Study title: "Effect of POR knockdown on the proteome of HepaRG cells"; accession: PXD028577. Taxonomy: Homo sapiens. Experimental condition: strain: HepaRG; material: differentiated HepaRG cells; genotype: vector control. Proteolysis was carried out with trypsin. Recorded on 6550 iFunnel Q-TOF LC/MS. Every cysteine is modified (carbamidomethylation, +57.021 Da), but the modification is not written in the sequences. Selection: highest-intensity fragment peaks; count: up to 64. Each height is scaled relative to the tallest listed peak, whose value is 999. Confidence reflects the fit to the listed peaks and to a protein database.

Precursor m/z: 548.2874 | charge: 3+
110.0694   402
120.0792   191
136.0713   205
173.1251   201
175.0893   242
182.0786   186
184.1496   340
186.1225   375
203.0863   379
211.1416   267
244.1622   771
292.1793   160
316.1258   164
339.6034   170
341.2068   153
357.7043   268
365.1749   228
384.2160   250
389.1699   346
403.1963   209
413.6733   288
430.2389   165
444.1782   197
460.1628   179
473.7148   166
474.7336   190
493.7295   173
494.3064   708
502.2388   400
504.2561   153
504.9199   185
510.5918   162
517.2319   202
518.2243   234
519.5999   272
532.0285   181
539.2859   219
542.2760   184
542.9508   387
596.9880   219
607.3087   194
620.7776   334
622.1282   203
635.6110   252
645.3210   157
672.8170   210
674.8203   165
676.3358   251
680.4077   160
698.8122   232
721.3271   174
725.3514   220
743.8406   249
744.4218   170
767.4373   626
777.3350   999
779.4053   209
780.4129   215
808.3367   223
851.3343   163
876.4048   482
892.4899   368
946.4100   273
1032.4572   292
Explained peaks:
  244.16 y2 +PK
  494.31 y4 +IH
  680.41 y6 +SV
  767.44 y7 +S
  384.22 y7^2
  510.59 y14^3
  211.14 b2 +LP
  777.34 b7
  876.40 b8 +V
  1032.46 b10-H2O
  542.28 precursor-H2O^3
  110.07 imm. H
  120.08 imm. F
Candidates, best first: {"LPFCAMGVSSVIHPK": "90%"}
Chemical formula: C74H119N19O19S2 | Theoretical neutral mass: 1641.8371 Da | Share of listed intensity explained: 32% | Bond coverage: 7 of 14 | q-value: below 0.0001 | Observed mass: 1641.840 Da